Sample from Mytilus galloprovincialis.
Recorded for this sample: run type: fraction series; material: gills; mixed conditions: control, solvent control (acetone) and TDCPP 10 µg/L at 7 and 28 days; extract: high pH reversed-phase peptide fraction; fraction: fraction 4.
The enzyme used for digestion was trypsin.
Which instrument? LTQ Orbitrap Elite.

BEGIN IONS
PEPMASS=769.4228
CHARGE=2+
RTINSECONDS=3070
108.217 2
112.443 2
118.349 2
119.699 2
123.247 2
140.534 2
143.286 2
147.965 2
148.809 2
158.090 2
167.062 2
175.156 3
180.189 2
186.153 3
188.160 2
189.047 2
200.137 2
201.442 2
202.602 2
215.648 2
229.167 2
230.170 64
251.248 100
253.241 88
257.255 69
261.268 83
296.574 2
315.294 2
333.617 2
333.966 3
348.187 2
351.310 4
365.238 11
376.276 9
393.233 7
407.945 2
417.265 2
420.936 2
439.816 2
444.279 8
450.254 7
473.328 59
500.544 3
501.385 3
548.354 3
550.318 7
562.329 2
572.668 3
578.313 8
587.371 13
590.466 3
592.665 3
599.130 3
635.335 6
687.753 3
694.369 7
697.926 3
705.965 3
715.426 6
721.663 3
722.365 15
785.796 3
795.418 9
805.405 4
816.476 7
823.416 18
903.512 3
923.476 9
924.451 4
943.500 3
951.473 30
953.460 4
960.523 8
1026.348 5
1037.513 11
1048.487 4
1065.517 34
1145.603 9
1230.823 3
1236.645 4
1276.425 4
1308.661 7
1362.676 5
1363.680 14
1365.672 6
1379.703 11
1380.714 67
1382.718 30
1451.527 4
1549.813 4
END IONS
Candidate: (+229.16)-YGQGSTQNPK(+229.16) (99%)
Modifications: a TMT 6/10/11-plex tag on the N-terminus and a TMT 6/10/11-plex tag on K10 | Molecular formula: C61[13C]8H110N16[15N]2O21 | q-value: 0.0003 | From protein: Uncharacterized protein (MGAL_10B045587, A0A8B6D2K8) | Protein positions: 160-169 | Protein's organism: Mytilus galloprovincialis | Neutral mass: 1536.831 Da | Stretches of unproven order: none
Peaks accounted for: y1 +K(+229.16) at 376.276 | y2 +P at 473.328 | y3 +N at 587.371 | y4 +Q at 715.426 | y5 +T at 816.476 | y6 +S at 903.512 | y7 +G at 960.523 | y9 +GQ at 1145.603 | b1 +(+229.16)-Y at 393.233 | b2 +G at 450.254 | b3 +Q at 578.313 | b4 +G at 635.335 | b5 +S at 722.365 | b6 +T at 823.416 | b7 +Q at 951.473 | b8 +N at 1065.517 | y7-NH3 at 943.500 | b6-H2O at 805.405 | b8-NH3 at 1048.487 | a1 at 365.238 | a3 at 550.318 | a5 at 694.369 | a6 at 795.418 | a7 at 923.476 | a8 at 1037.513 | whole tag at 230.170